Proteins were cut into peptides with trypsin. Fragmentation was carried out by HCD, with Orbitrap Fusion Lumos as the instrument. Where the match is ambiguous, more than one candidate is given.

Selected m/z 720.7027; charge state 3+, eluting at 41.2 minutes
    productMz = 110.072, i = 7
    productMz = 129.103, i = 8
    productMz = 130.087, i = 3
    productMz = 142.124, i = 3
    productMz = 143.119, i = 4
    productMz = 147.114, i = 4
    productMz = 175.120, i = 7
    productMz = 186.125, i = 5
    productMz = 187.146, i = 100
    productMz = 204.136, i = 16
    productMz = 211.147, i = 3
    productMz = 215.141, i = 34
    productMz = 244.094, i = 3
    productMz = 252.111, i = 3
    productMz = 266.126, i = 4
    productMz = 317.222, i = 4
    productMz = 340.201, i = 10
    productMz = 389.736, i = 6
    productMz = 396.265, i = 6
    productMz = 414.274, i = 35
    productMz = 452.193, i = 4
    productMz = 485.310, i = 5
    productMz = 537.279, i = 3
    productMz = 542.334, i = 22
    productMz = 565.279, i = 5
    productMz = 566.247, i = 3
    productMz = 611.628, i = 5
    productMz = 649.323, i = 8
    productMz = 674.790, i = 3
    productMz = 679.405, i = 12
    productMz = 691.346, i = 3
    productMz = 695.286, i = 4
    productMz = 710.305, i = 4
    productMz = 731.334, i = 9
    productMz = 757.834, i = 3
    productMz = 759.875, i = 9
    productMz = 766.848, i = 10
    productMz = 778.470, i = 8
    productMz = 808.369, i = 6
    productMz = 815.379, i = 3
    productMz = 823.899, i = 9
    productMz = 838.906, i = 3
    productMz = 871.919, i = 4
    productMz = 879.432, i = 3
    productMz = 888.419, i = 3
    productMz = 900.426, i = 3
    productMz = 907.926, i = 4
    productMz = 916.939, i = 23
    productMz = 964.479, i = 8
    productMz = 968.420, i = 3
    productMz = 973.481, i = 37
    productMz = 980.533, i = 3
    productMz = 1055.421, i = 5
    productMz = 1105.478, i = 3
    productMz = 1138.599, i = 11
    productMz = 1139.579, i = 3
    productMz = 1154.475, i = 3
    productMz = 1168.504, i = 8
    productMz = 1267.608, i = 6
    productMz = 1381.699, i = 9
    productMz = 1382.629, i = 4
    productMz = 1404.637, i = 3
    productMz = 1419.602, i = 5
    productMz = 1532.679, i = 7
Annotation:
147.114	y1 +K
204.136	y2 +G
317.222	y3 +L
414.274	y4 +P
485.310	y5 +A
542.334	y6 +G
340.201	y7^2 +H
778.470	y8 +V
389.736	y8^2
980.533	y10 +SD
1138.599	y12 +GT
1381.699	y14 +NQ(+0.98)
691.346	y14^2
759.875	y15^2 +H
823.899	y17^2 +GA
888.419	y18^2 +E
916.939	y19^2 +G
611.628	y19^3
973.481	y20^2 +I
649.323	y20^3
215.141	b2 +TI
1267.608	b13
1382.629	b14 +D
129.103	y1-18
130.087	y1-17
186.125	y2-18
396.265	y4-18
879.432	y18-18^2
907.926	y19-18^2
964.479	y20-18^2
187.146	a2
211.147	int PL
244.094	int NQ(+0.98)
252.111	int HN
266.126	int GAH
452.193	int AHNQ(+0.98)
110.072	Imm-H
Suggested sequence: TIIGEGAHNQ(+0.98)GTSDVHGAPLGK (0.50); else TIIGEGAHN(+0.98)QGTSDVHGAPLGK (0.50)
Localization is not certain.
Neutral mass: 2159.086 Da